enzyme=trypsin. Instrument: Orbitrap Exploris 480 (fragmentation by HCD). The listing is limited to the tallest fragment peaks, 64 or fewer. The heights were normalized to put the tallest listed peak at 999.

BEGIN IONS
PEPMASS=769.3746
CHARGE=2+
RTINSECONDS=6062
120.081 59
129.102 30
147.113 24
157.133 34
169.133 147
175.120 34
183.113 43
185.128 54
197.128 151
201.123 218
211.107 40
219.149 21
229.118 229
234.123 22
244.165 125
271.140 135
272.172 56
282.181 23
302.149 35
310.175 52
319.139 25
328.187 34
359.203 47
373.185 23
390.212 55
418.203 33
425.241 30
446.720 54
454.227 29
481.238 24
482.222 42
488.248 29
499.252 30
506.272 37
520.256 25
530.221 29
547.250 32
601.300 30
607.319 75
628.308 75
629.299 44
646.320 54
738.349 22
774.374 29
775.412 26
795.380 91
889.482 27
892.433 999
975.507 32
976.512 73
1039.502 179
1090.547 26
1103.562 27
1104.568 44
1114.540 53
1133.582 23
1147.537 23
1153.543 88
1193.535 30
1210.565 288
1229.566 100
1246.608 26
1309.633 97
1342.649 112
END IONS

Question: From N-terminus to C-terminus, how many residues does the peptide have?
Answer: 14 residues in total.

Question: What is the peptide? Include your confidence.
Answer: EVVGNFPGMTFSPR - confident, 99%

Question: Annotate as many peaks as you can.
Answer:
175.120  y1
272.172  y2
359.203  y3
506.272  y4
607.319  y5
795.380  y7
892.433  y8
446.720  y8^2
1039.502  y9
520.256  y9^2
1153.543  y10
1210.565  y11
1309.633  y12
229.118  b2
328.187  b3
499.252  b5
646.320  b6
1193.535  y11-NH3
211.107  b2-H2O
310.175  b3-H2O
481.238  b5-H2O
482.222  b5-NH3
628.308  b6-H2O
201.123  a2
271.140  internal VGN
302.149  internal FPG
319.139  internal GNF
120.081  imm F

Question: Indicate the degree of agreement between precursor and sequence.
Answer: By calculation the m/z is 769.3770, which means an error of -3.2 ppm.